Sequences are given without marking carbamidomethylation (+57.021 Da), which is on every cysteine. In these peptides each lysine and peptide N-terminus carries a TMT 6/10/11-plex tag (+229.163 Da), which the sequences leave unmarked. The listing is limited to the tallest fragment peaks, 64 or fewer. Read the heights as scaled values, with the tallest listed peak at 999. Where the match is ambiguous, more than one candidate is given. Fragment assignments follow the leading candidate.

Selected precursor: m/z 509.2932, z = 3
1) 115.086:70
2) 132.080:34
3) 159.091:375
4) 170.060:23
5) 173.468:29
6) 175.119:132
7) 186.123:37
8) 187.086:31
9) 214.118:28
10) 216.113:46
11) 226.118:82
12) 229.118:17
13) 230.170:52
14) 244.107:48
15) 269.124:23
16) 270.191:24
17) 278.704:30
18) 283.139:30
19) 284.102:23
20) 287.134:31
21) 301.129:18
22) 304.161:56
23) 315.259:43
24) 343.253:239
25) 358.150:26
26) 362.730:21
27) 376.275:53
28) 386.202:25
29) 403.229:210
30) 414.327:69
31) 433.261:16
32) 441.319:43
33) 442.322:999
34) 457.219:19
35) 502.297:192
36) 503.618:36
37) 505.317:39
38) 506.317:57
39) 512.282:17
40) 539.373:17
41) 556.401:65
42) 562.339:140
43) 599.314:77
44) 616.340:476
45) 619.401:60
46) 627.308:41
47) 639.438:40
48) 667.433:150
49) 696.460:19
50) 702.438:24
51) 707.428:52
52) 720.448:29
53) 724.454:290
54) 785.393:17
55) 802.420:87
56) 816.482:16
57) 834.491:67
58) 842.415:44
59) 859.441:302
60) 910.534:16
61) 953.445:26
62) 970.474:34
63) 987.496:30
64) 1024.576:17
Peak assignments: imm W at 159.091, y1 at 175.119, int. NV-CO at 186.123, int. NV at 214.118, int. GW-CO at 216.113, int. PQ at 226.118, int. VE at 229.118, tag ion at 230.170, int. GW at 244.107, int. PQG at 283.139, y2-NH3 at 287.134, int. WN at 301.129, y2 at 304.161, a1 at 315.259, b1 at 343.253, int. GWN at 358.150, y3-NH3 at 386.202, y3 at 403.229, a2 at 414.327, b2 at 442.322, int. GWNV at 457.219, y4 at 502.297, precursor-NH3 3+ at 503.618, b3 at 539.373, y5-NH3 at 599.314, y5 at 616.340, a4 at 639.438, b4 at 667.433, a5 at 696.460, b5-NH3 at 707.428, b5 at 724.454, y6-NH3 at 785.393, y6 at 802.420, y7-NH3 at 842.415, y7 at 859.441, b6 at 910.534, y8-NH3 at 970.474, y8 at 987.496, b7 at 1024.576
Ranked matches:
1. LVPQGWNVVER - 0.99
Modifications: only the fixed ones
Monoisotopic mass: 1524.8616 Da
Taxon: Chaetomium thermophilum
Neutral mass: 1524.858 Da
Residues the ladder does not order: none

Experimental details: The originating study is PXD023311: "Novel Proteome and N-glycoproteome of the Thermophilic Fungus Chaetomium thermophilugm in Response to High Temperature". Material from Thermochaetoides thermophila was analysed. The sample: strain: CGMCC 3.17990; material: mycelium; medium: CCM medium; time: 3 days growth; temperature: 30, 50 and 55 °C mixed in one TMT set; fraction: 17. Enzyme: trypsin. Precursors were fragmented using HCD; instrument: Q Exactive Plus.